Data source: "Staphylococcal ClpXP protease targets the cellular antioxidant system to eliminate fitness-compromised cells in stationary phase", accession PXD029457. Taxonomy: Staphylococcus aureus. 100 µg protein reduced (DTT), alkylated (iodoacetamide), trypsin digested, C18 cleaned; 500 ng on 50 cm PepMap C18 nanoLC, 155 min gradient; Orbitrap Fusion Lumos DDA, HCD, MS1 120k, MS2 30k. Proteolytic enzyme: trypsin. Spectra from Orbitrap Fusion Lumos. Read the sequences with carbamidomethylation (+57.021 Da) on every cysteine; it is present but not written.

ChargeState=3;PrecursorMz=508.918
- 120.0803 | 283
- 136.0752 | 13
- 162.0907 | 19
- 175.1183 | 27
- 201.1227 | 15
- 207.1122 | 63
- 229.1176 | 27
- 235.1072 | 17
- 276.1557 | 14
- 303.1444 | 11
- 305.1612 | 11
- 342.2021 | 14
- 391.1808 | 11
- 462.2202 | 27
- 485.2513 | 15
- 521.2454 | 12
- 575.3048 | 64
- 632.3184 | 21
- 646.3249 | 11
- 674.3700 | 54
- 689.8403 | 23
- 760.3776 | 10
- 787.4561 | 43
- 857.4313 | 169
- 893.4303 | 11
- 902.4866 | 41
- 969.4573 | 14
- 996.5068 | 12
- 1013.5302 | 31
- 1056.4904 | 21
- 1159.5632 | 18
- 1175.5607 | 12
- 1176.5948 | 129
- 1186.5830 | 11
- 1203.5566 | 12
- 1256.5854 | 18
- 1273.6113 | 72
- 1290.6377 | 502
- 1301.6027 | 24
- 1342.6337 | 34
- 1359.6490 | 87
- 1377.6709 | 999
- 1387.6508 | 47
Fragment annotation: 175.1183 [y1]; 485.2513 [y3]; 632.3184 [y4]; 760.3776 [y5]; 857.4313 [y6]; 1013.5302 [y7]; 1176.5948 [y8]; 1290.6377 [y9]; 1377.6709 [y10]; 235.1072 [b2]; 893.4303 [b7]; 1203.5566 [b9]; 305.1612 [y2-NH3]; 996.5068 [y7-NH3]; 1159.5632 [y8-NH3]; 1273.6113 [y9-NH3]; 1359.6490 [y10-H2O]; 207.1122 [a2]; 1175.5607 [a9]; 521.2454 [internal SNYR]; 120.0803 [imm(F)]; 136.0752 [imm(Y)]
Proposed sequence: FSNYRPQFYFR
Certainty: very strong, 99%
Calculated monoisotopic mass: 1523.7310 Da; Bonds covered: 10 of 10; Source protein: Elongation factor Tu (tuf, P64028); Position in protein: 324-334; Protein's organism: Staphylococcus aureus; Residues the ladder does not order: none